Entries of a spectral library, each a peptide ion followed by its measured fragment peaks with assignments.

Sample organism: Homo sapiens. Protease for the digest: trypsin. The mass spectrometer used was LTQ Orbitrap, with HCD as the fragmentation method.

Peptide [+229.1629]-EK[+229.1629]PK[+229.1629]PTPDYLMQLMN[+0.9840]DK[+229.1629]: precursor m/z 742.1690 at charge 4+
1. 110.071|30
2. 120.081|17
3. 136.076|9 <Imm-Y>
4. 217.135|17
5. 230.170|67 <whole tag>
6. 245.130|12
7. 248.181|19
8. 260.107|9 <internal-MQ>
9. 290.165|9
10. 376.276|71 <y1>
11. 392.196|9
12. 470.257|9
13. 491.303|44 <y2>
14. 527.327|12
15. 527.659|100 <b8+++>
16. 572.325|17
17. 572.683|14
18. 582.014|39 <b9+++>
19. 585.895|14 <b4++>
20. 606.330|71 <y3>
21. 610.377|10
22. 619.709|26 <b10+++>
23. 671.391|19
24. 684.946|13 <b6++>
25. 689.440|9
26. 714.428|8
27. 737.370|43 <y4>
28. 749.441|9
29. 790.483|13
30. 790.984|93 <b8++>
31. 850.455|16 <y5>
32. 858.519|10
33. 872.020|10
34. 872.518|58 <b9++>
35. 915.559|15
36. 929.058|42 <b10++>
37. 945.486|19
38. 961.492|9 <y6-NH3>
39. 994.581|13 <b11++>
40. 1058.608|8 <b12++>
How sure: high

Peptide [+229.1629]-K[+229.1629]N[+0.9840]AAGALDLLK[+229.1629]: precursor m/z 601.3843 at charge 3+
1. 110.071|5
2. 147.059|10
3. 188.160|5
4. 230.171|38 <whole tag>
5. 280.221|9
6. 294.218|6 <b1++>
7. 303.223|15
8. 315.739|24
9. 351.230|7
10. 351.732|100 <b2++>
11. 376.276|34 <y1>
12. 387.249|6 <b3++>
13. 400.276|7
14. 414.293|6
15. 451.279|10 <b5++>
16. 472.801|10
17. 473.296|5
18. 475.345|6
19. 486.306|5
20. 486.799|10 <b6++>
21. 487.307|12
22. 489.360|18 <y2>
23. 513.360|8
24. 544.330|6
25. 545.332|10
26. 548.338|4
27. 555.327|3
28. 556.329|7
29. 633.362|8
30. 641.418|4
31. 660.352|7
32. 661.355|17
33. 702.456|9 <b2>
34. 717.473|12 <y4>
35. 792.392|5
36. 823.012|7
37. 830.556|4 <y5>
38. 958.618|4 <y7>
39. 1100.690|14 <y9>
40. 1200.706|5 <b8>
How sure: high

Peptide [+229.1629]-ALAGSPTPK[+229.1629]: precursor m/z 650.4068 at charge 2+
1. 110.071|13
2. 188.160|9
3. 215.139|9
4. 230.170|100 <whole tag>
5. 248.181|21
6. 273.213|19 <a1>
7. 301.208|38 <b1>
8. 344.213|19
9. 376.276|37 <y1>
10. 386.297|10 <a2>
11. 414.292|30 <b2>
12. 445.261|20
13. 459.213|10
14. 473.329|72 <y2>
15. 477.324|41
16. 485.329|20 <b3>
17. 542.350|21 <b4>
18. 546.308|7
19. 574.304|36
20. 601.388|11 <a5>
21. 606.366|18
22. 629.383|30 <b5>
23. 671.429|25 <y4>
24. 675.389|8
25. 688.347|33
26. 693.398|48
27. 758.462|8 <y5>
28. 802.388|9
29. 806.481|13
30. 815.484|11 <y6>
31. 827.484|12 <b7>
32. 886.518|10 <y7>
33. 900.390|15
34. 916.414|8
35. 917.417|88
36. 935.527|7
37. 1003.452|13
38. 1016.488|12
39. 1142.681|11
40. 1145.533|12
How sure: high

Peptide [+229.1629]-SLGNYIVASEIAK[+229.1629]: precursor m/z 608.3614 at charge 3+
1. 110.071|23
2. 120.081|13
3. 136.076|63 <Imm-Y>
4. 147.059|5
5. 171.113|4 <internal-LG>
6. 175.119|5
7. 197.129|5
8. 199.072|5 <internal-SE-H2O>
9. 217.082|6 <internal-SE>
10. 230.170|38 <whole tag>
11. 240.134|6
12. 248.181|5
13. 270.109|5
14. 317.203|4 <b1>
15. 343.255|5
16. 376.276|48 <y1>
17. 382.711|9
18. 430.286|6 <b2>
19. 447.313|60 <y2>
20. 459.314|4 <a3>
21. 487.309|8 <b3>
22. 507.322|4
23. 514.319|5
24. 560.397|34 <y3>
25. 573.355|6 <a4>
26. 601.351|76 <b4>
27. 627.335|6
28. 688.368|4
29. 689.441|9 <y4>
30. 736.419|26 <a5>
31. 764.415|100 <b5>
32. 776.471|15 <y5>
33. 847.510|9 <y6>
34. 849.505|6 <a6>
35. 858.476|4
36. 860.473|4 <b6-NH3>
37. 877.499|37 <b6>
38. 946.579|5 <y7>
39. 976.569|6 <b7>
40. 1058.533|5
How sure: high

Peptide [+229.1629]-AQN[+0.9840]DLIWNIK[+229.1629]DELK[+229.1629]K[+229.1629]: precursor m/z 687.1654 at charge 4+
1. 110.071|36
2. 115.087|6
3. 120.081|43
4. 136.076|8
5. 157.134|6
6. 159.092|23 <Imm-W>
7. 173.150|6
8. 175.119|14
9. 188.160|7
10. 230.170|100 <whole tag>
11. 246.157|6
12. 248.181|24
13. 301.208|14 <b1>
14. 376.276|43 <y1>
15. 429.266|12 <b2>
16. 447.276|6
17. 447.314|7
18. 473.329|7
19. 488.335|9 <y4++>
20. 490.321|8
21. 544.294|22 <b3>
22. 557.388|6
23. 561.355|7
24. 604.366|8
25. 645.342|8
26. 659.319|28 <b4>
27. 703.436|7
28. 771.485|9
29. 772.403|16 <b5>
30. 774.475|13
31. 799.452|7
32. 838.043|9 <y8++>
33. 854.517|7
34. 863.175|6
35. 863.508|23
36. 872.527|7
37. 885.489|15 <b6>
38. 931.083|9 <y9++>
39. 931.582|12 <y9++ isotope>
40. 1216.695|9
How sure: high

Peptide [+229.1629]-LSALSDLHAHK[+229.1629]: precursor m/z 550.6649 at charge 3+
1. 110.071|100 <Imm-H>
2. 120.081|4
3. 156.077|5
4. 159.092|5
5. 166.061|7
6. 173.129|8 <internal-LS-CO>
7. 178.134|14
8. 181.108|9 <internal-HA-CO>
9. 183.113|9 <internal-LS-H2O>
10. 192.077|3
11. 201.124|6 <internal-LS>
12. 209.104|16 <internal-HA>
13. 223.155|4 <internal-LH-CO>
14. 230.170|40 <whole tag>
15. 234.124|3
16. 248.181|88
17. 251.151|10 <internal-LH>
18. 254.150|8
19. 257.171|24 <y2++>
20. 292.690|7 <y3++>
21. 322.188|3 <internal-LHA>
22. 361.220|7 <y4++>
23. 376.276|57 <y1>
24. 451.283|3
25. 463.269|4
26. 513.335|50 <y2>
27. 519.811|8
28. 545.315|3
29. 584.372|33 <y3>
30. 616.350|8
31. 630.345|7
32. 703.383|14
33. 721.432|6 <y4>
34. 744.485|3
35. 816.467|39 <b6>
36. 833.494|5
37. 901.555|7 <a7>
38. 929.551|8 <b7>
39. 1038.615|4 <a8>
40. 1066.606|3 <b8>
How sure: high